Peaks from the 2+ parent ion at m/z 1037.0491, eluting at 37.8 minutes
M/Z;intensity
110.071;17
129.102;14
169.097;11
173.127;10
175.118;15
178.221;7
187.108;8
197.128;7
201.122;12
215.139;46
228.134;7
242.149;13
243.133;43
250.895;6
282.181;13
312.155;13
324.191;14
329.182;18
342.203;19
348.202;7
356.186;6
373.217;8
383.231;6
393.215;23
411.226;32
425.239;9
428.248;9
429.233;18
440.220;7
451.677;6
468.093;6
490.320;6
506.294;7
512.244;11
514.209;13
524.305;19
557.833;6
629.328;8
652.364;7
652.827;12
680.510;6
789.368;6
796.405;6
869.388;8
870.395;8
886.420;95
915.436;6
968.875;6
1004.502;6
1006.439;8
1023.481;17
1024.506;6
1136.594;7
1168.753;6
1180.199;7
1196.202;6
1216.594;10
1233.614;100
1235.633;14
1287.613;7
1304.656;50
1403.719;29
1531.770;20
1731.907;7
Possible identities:
  EIVSLQVAPLHPC[Carbamidomethyl]QQPTR (very strong, 99%)
Elemental formula: C90H149N27O27S; Bonds covered: 13 of 17; Precursor neutral mass: 2072.084 Da; Order not shown by the fragments: E1-I2, P9-L10, P16-T17
Explained peaks:
ion	m/z
H immonium	110.071
internal-AP	169.097
internal-SL-CO	173.127
y1	175.118
internal-VS	187.108
internal-SL	201.122
a2	215.139
internal-QV	228.134
internal-LQ	242.149
b2	243.133
internal-APL	282.181
b3-H2O	324.191
internal-SLQ	329.182
b3	342.203
internal-PLH	348.202
y3-NH3	356.186
y3	373.217
b4-H2O	411.226
internal-VSLQ	428.248
b4	429.233
internal-PC[Carbamidomethyl]QQ	514.209
b5-H2O	524.305
y5	629.328
b6-H2O	652.364
y11++	652.827
y6	789.368
y7-NH3	869.388
y7-NH3 isotope	870.395
y7	886.420
y8-NH3	1006.439
y8	1023.481
y10-NH3	1216.594
y10	1233.614
y11-NH3	1287.613
y11	1304.656
y12	1403.719
y13	1531.770
y15	1731.907

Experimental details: The method of fragmentation was HCD. These are synthetic peptides, not a digest.